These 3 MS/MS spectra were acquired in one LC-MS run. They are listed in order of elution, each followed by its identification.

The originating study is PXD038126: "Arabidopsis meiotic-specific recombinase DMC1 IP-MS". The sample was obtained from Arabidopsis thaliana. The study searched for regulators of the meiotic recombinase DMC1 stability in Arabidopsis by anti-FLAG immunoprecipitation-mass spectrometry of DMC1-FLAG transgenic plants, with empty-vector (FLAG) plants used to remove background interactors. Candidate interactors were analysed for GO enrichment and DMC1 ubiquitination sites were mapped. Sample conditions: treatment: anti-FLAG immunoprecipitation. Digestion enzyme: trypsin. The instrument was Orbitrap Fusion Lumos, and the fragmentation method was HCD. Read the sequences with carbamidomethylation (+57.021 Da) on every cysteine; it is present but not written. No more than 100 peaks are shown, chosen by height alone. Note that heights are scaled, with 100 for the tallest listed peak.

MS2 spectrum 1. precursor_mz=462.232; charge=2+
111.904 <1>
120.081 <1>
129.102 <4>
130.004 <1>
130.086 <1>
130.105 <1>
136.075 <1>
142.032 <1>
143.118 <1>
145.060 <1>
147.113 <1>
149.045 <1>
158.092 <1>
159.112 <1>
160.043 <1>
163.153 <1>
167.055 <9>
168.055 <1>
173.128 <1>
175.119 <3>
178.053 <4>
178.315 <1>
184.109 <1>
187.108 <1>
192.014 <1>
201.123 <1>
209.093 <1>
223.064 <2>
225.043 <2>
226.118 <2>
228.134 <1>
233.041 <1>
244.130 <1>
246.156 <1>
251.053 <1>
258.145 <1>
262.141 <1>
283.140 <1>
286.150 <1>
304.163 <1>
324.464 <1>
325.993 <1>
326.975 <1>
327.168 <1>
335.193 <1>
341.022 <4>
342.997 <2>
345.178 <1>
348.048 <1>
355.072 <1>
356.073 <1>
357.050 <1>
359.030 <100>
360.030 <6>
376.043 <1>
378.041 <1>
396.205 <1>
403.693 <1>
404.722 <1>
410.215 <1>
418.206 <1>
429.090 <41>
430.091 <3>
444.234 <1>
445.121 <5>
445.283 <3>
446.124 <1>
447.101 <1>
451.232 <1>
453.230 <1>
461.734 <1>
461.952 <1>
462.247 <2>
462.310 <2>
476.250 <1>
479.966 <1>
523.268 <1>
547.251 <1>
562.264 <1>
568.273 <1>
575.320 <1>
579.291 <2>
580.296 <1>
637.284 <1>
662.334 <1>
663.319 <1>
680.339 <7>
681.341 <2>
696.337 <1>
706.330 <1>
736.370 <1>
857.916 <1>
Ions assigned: immonium F (120.081); y1-17 (158.092); y1 (175.119); b2-18 (226.118); b2 (244.130); y2-18 (286.150); y2 (304.163); b3-18 (327.168); b3 (345.178); y6-17(2+) (396.205); y6(2+) (404.722); y3 (451.232); prec-18(2+) (453.230); y4-17 (562.264); y4 (579.291); y4 isotope (580.296); y5-18 (662.334); y5-17 (663.319); y5 (680.339); y5 isotope (681.341)
Peptide matches: {"DKTQFER": "90%"}

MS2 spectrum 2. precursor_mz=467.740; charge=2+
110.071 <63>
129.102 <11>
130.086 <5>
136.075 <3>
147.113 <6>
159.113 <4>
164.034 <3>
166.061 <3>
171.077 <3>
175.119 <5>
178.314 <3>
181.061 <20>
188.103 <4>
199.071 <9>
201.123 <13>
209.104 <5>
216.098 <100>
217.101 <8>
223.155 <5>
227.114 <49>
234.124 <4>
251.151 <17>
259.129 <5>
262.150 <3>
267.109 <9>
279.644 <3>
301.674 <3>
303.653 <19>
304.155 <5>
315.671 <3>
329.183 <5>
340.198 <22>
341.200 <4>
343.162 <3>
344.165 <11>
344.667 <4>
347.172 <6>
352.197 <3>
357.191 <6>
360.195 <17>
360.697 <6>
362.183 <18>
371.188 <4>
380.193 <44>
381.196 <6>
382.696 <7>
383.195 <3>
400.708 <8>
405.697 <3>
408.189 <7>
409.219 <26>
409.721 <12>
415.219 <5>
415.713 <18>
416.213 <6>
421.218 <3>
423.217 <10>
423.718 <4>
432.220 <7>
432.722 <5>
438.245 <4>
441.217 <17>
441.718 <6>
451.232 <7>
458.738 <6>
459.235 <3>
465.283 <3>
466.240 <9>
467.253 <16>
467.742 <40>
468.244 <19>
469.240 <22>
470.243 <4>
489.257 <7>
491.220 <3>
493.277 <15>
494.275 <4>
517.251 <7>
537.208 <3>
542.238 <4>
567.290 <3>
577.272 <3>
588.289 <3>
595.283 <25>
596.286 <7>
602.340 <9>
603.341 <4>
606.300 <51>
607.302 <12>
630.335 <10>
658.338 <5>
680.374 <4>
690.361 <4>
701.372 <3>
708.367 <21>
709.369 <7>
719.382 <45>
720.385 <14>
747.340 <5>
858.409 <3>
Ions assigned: immonium H (110.071); a2 (188.103); b2-17 (199.071); y2-18 (209.104); b2 (216.098); b2 isotope (217.101); internal LH-28 (223.155); y2 (227.114); internal LH (251.151); internal HE (267.109); y5(2+) (303.653); y5(2+) isotope (304.155); b3 (329.183); y3 (340.198); y3 isotope (341.200); y6(2+) (360.195); y6(2+) isotope (360.697); internal LHE-18 (362.183); internal LHE (380.193); internal LHE isotope (381.196); y7-18(2+) (415.219); y7-17(2+) (415.713); y7-17(2+) isotope (416.213); b7(2+) (423.217); b7(2+) isotope (423.718); y4-18 (451.232); prec-18(2+) (458.738); prec(2+) (467.742); prec(2+) isotope (468.244); internal LHEL (493.277); internal HELH (517.251); a5 (567.290); b5-18 (577.272); y5-18 (588.289); b5 (595.283); b5 isotope (596.286); y5 (606.300); y5 isotope (607.302); a6 (680.374); b6-18 (690.361); y6-18 (701.372); b6 (708.367); b6 isotope (709.369); y6 (719.382); y6 isotope (720.385)
Peptide matches: {"SQLHELHA": "95%"}

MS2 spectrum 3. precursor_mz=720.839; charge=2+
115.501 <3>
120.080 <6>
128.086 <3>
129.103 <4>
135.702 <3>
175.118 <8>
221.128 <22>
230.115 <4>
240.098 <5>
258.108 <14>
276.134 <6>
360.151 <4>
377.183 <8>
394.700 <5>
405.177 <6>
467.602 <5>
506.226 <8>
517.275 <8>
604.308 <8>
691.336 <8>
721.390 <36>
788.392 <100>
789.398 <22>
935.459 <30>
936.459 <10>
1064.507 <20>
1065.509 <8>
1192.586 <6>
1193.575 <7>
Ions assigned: immonium F (120.080); y1 (175.118); a2 (221.128); internal QE-28 (230.115); internal QE-18 (240.098); internal QE (258.108); internal FQ (276.134); b3 (377.183); y8(2+) (394.700); internal FQE (405.177); b4 (506.226); y5 (517.275); y6 (604.308); y7 (691.336); y8 (788.392); y8 isotope (789.398); y9 (935.459); y9 isotope (936.459); y10 (1064.507); y10 isotope (1065.509)
Peptide matches: {"TFQEFPSSPSSAR": "99%"}